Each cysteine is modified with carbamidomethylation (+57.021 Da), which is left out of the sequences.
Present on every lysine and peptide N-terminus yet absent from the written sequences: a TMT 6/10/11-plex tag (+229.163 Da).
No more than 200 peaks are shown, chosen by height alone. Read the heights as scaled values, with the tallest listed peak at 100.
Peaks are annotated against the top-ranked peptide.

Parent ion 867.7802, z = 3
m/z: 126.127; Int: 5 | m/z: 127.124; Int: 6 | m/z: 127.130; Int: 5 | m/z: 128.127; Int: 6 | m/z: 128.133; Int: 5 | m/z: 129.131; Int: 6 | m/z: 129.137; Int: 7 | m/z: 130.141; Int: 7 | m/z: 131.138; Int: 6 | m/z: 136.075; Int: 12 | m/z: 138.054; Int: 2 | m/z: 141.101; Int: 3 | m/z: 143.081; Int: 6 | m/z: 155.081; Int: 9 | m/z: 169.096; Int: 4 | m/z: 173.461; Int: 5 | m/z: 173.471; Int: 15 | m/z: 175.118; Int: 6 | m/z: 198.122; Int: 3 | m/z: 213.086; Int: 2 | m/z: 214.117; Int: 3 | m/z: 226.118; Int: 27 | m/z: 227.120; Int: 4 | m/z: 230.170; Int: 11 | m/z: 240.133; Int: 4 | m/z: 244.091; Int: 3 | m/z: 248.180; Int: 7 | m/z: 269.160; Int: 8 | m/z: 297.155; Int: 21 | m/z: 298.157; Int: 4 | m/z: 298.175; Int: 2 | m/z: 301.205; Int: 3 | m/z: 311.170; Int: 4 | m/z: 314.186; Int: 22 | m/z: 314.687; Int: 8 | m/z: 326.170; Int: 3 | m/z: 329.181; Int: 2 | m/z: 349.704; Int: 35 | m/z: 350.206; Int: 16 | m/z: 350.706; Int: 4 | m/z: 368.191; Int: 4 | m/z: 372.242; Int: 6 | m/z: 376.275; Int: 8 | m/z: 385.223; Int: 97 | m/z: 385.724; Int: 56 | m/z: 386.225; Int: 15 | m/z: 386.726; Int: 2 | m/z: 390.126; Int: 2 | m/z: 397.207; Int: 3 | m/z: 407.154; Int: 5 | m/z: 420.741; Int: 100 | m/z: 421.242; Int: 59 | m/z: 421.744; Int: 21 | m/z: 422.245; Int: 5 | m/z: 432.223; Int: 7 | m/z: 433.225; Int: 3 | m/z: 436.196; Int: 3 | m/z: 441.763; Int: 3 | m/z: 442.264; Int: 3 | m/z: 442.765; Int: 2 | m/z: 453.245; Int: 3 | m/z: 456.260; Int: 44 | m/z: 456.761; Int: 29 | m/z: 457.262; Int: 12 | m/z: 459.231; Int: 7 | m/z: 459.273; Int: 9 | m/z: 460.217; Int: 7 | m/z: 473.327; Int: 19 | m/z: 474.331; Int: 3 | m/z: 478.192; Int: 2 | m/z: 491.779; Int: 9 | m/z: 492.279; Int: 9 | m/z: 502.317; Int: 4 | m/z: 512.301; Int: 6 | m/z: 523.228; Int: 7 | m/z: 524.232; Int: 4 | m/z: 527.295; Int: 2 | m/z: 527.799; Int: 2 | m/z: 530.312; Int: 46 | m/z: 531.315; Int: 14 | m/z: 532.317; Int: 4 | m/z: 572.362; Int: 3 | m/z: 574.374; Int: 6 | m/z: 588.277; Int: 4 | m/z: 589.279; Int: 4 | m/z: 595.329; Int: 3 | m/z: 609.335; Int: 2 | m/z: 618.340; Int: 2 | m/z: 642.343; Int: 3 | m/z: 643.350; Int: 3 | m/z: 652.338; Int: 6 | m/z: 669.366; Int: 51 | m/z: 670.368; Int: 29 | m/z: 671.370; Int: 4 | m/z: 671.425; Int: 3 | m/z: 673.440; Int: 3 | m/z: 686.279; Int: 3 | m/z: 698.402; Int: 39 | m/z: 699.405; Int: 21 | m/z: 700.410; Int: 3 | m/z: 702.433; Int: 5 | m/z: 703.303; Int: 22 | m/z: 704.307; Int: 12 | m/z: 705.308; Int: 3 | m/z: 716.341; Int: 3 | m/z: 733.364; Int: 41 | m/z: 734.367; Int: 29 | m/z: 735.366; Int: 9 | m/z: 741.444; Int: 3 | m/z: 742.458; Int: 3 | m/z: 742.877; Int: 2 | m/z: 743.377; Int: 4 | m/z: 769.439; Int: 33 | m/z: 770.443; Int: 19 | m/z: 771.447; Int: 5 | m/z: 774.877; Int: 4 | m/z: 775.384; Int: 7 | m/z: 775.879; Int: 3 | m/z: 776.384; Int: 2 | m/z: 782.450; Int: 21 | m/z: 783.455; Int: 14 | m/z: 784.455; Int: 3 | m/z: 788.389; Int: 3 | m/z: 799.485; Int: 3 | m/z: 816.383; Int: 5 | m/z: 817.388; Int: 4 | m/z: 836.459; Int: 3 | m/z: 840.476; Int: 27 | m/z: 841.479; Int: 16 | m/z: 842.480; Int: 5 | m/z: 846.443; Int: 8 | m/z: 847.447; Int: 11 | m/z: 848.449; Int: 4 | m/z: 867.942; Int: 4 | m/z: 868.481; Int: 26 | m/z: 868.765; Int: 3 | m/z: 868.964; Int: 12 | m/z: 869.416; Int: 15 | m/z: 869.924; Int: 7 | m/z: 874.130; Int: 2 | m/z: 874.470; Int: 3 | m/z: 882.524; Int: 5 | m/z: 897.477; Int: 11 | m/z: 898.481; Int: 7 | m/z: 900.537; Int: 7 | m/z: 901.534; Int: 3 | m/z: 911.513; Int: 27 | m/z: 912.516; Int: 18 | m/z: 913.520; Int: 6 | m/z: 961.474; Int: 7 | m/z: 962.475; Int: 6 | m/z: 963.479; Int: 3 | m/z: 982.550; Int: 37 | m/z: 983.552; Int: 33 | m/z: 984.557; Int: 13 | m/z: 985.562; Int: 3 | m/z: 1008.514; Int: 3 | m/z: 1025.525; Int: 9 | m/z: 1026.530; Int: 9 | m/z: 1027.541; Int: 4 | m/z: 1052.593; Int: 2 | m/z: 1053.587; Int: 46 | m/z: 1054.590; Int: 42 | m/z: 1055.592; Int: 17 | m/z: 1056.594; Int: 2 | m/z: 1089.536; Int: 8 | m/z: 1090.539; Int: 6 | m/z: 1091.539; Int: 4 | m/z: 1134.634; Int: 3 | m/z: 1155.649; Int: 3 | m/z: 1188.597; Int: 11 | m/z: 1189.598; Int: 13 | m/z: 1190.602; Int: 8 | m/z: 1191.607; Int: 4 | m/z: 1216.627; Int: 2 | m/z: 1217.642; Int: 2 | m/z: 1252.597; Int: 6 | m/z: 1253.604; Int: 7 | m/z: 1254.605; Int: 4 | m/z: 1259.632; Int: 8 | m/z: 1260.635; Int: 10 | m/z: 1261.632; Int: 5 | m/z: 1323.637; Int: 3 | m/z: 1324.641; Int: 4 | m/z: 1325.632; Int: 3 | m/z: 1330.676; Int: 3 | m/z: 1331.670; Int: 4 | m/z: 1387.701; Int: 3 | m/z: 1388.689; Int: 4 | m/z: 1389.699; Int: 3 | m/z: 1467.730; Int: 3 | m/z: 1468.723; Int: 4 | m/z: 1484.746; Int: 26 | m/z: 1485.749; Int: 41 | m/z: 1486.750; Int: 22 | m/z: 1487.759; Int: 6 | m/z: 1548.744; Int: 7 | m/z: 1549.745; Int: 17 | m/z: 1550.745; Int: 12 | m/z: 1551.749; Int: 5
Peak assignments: y1 = 175.118 | y3 = 436.196 | y4 = 523.228 | y6 = 733.364 | y7 = 846.443 | y8 = 961.474 | y9 = 1089.536 | y10 = 1252.597 | y11 = 1323.637 | y14 = 1548.744 | y14^2 = 774.877 | b1 = 301.205 | b2 = 372.242 | b3 = 459.273 | b4 = 530.312 | b6 = 698.402 | b7 = 769.439 | b8 = 840.476 | b9 = 911.513 | b10 = 982.550 | b11 = 1053.587 | y4-CH4SO = 459.231 | y6-CH4SO = 669.366 | y6-NH3 = 716.341 | y7-CH4SO = 782.450 | y8-CH4SO = 897.477 | y10-CH4SO = 1188.597 | y11-CH4SO = 1259.632 | y12-CH4SO = 1330.676 | y13-CH4SO = 1387.701 | y14-CH4SO = 1484.746 | y14-CH4SO^2 = 742.877 | b4-H2O = 512.301 | a4 = 502.317 | a7 = 741.444 | internal AAA = 214.117 | internal APG = 226.118 | internal APA = 240.133 | internal AAPG = 297.155 | internal PIS = 298.175 | internal APAA = 311.170 | internal DIP = 326.170 | internal YQD = 407.154 | internal PAAAAA = 453.245 | internal PGAAY = 460.217 | internal AYQD = 478.192 | internal PGAAYQ = 588.277 | immonium Y = 136.075 | cleaved tag = 230.170 | reporter ion = 126.127 | reporter ion = 127.124 | reporter ion = 127.130 | reporter ion = 128.127 | reporter ion = 128.133 | reporter ion = 129.131 | reporter ion = 129.137 | reporter ion = 130.141 | reporter ion = 131.138 | internal APG 13C = 227.120 | internal AAPG 13C = 298.157 | y4 13C = 524.232 | b4 13C = 531.315 | b4 13C2 = 532.317 | y6-CH4SO 13C = 670.368 | y6-CH4SO 13C2 = 671.370 | b6 13C = 699.405 | b6 13C2 = 700.410 | y6 13C = 734.367 | y6 13C2 = 735.366 | y14-CH4SO^2 13C = 743.377 | b7 13C = 770.443 | b7 13C2 = 771.447 | y14^2 13C = 775.384 | y14^2 13C2 = 775.879 | y14^2 13C3 = 776.384 | y7-CH4SO 13C = 783.455 | y7-CH4SO 13C2 = 784.455 | b8 13C = 841.479 | b8 13C2 = 842.480 | y8-CH4SO 13C = 898.481 | b9 13C = 912.516 | b9 13C2 = 913.520 | y8 13C = 962.475 | y8 13C2 = 963.479 | b10 13C = 983.552 | b10 13C2 = 984.557 | b10 13C3 = 985.562 | b11 13C = 1054.590 | b11 13C2 = 1055.592 | b11 13C3 = 1056.594 | y9 13C = 1090.539 | y9 13C2 = 1091.539 | y10-CH4SO 13C = 1189.598 | y10-CH4SO 13C2 = 1190.602 | y10-CH4SO 13C3 = 1191.607 | y10 13C = 1253.604 | y10 13C2 = 1254.605 | y11-CH4SO 13C = 1260.635 | y11-CH4SO 13C2 = 1261.632 | y11 13C = 1324.641 | y12-CH4SO 13C = 1331.670 | y14-CH4SO 13C = 1485.749 | y14-CH4SO 13C2 = 1486.750 | y14-CH4SO 13C3 = 1487.759
ID: AASAPAAAAAAPGAAYQDIPISNM[Oxidation]R (0.99)
Modified residues: oxidation on M24 | Chemical formula: C109[13C]4H182N31[15N]O36S | Calculated monoisotopic mass: 2600.3220 Da | Matched intensity: 55% | Bonds covered: 19 of 24 | Taxon: Chaetomium thermophilum | Order not shown by the fragments: P5-A6, P12-A14, P20-I21, N23-M24

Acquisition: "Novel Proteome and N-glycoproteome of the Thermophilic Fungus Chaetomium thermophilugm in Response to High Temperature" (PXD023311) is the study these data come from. Sample origin: Thermochaetoides thermophila. Recorded for this sample: strain: CGMCC 3.17990; material: mycelium; medium: CCM medium; time: 3 days growth; temperature: 30, 50 and 55 °C mixed in one TMT set; fraction: 8. Proteins were subjected to digestion with trypsin. Instrument = Q Exactive Plus; fragmentation = HCD.